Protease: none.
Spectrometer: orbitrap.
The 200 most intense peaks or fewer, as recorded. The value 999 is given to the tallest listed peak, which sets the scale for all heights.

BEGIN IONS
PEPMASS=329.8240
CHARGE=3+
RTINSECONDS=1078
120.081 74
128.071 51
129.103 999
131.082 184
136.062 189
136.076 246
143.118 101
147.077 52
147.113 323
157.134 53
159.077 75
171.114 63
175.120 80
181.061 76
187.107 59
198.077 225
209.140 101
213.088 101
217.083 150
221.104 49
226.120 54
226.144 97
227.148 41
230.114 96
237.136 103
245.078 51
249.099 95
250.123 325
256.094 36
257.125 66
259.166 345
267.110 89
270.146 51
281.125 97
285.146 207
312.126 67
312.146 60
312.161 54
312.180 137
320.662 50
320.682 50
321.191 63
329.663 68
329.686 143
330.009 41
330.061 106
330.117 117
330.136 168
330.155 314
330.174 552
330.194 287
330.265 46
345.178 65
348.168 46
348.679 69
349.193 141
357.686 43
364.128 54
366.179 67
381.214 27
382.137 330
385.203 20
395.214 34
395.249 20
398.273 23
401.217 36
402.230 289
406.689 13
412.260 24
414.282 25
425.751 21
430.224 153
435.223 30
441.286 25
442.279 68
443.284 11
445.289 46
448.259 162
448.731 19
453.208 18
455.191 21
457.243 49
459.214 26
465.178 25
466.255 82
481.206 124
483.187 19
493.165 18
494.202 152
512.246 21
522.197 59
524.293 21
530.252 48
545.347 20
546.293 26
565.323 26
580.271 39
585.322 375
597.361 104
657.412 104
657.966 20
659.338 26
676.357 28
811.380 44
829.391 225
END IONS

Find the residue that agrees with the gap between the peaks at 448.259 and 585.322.
With a residue mass of 137.059, histidine (H) matches the gap of 137.063.

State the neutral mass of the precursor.
Neutral mass = 3 × (m/z − 1.00728) = 986.450 Da.

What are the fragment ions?
147.11 y1+ +K; 250.12 y2+ +C; 349.19 y3+ +V; 448.26 y4+ +V; 585.32 y5+ +H; 357.69 y6++ +E; 829.39 y7+ +D; 159.08 b2+ +GT; 129.10 y1-H2O+; 348.68 y6-H2O++; 811.38 y7-H2O+; 406.69 y7-NH3++; 256.09 b3-H2O+; 522.20 b5-H2O+; 131.08 a2+; 348.17 int EHV-H2O; 364.13 int DEH-H2O; 366.18 int EHV; 382.14 int DEH; 481.21 int DEHV; 483.19 int TDEH

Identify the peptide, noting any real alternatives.
GTDEHVVCK
Confidence: almost certain